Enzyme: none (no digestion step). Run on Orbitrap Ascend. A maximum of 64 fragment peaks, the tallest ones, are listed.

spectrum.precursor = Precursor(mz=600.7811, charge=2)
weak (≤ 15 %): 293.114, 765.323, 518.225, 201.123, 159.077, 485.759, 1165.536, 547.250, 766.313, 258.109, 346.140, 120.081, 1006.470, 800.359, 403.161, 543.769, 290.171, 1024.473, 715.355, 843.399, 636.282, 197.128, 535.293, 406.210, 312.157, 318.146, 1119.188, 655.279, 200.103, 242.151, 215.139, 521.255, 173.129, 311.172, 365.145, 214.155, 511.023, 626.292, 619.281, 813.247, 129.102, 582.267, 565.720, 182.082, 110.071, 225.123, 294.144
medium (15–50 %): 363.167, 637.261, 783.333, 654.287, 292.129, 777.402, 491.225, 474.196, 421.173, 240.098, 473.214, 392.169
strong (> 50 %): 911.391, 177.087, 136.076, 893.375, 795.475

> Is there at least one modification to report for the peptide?
Modifications to report: none.

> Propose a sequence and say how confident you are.
#1 QAYQYEQISA - 99%

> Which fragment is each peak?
{"136.076": "Imm-Y", "159.077": "y2-H2O", "173.129": "int(IS-CO)", "177.087": "y2", "200.103": "b2", "201.123": "int(IS)", "214.155": "int(QI-CO)", "240.098": "int(EQ-H2O)", "242.151": "int(QI)", "258.109": "int(EQ)", "290.171": "y3", "292.129": "int(YQ)", "293.114": "int(YE)", "346.140": "b3-NH3", "363.167": "b3", "403.161": "int(QYE-H2O)", "421.173": "int(QYE)", "473.214": "b4-H2O", "474.196": "b4-NH3", "491.225": "b4", "626.292": "a5", "636.282": "b5-H2O", "637.261": "b5-NH3", "654.287": "b5", "765.323": "b6-H2O", "766.313": "b6-NH3", "783.333": "b6", "893.375": "b7-H2O", "911.391": "b7", "1006.470": "b8-H2O", "1024.473": "b8"}

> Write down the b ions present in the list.
b2, b3, b4, b5, b6, b7 and b8.

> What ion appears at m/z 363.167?
That's b3 at m/z 363.167, in other words the first 3 residues (QAY), charge 1+.

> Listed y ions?
y2 and y3.

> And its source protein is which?
Transcription elongation factor SPT6 (SUPT6H, Q7KZ85), residues 421 to 430.